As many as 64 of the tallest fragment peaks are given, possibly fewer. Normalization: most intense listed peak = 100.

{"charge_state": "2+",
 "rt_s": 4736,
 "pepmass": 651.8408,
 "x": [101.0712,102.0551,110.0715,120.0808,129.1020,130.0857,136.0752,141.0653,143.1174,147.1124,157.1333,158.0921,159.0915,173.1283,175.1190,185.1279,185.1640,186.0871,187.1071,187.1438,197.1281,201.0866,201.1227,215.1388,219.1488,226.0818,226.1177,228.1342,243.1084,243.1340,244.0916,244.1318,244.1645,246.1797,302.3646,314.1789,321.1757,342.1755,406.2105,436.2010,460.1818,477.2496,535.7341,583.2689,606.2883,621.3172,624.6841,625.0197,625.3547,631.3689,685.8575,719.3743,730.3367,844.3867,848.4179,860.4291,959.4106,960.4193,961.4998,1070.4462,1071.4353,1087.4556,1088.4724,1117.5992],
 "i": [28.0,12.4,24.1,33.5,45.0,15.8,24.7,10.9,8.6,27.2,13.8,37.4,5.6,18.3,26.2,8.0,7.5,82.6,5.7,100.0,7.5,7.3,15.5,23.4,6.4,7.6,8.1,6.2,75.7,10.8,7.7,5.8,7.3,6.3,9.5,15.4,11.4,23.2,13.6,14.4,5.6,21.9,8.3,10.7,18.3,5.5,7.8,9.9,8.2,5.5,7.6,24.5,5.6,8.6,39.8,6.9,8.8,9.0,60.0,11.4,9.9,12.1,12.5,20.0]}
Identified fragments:
186.0871: b2
243.1084: b3
961.4998: y8
129.1020: y1-H2O
848.4179: y7
158.0921: a2
147.1124: y1
719.3743: y6
215.1388: internal IE-CO
342.1755: b4
477.2496: y4
1117.5992: y10
606.2883: y5
130.0857: y1-NH3
314.1789: a4
406.2105: y3
102.0551: immonium E
243.1340: internal IE
226.0818: b3-NH3
201.0866: internal EA
246.1797: y2
228.1342: internal AGV
460.1818: internal EAC[Carbamidomethyl]V
ID: NAGVIELEAC[Carbamidomethyl]VK
Certainty: very strong
Mods: carbamidomethylation on C10
Molecular formula: C55H95N15O19S
Share of listed intensity explained: 52%
Cleavages seen: 10 of 11
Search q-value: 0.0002
Residues the ladder does not order: N1-A2

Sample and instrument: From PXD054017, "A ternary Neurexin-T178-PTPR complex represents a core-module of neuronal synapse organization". Species in the dataset: Mus musculus and Rattus norvegicus. Conditions of this sample: material: brain membrane fraction; treatment: none (input membranes); method: Q Exactive HF-X, HCD top25. Proteins were subjected to digestion with trypsin. The data were collected using HCD fragmentation.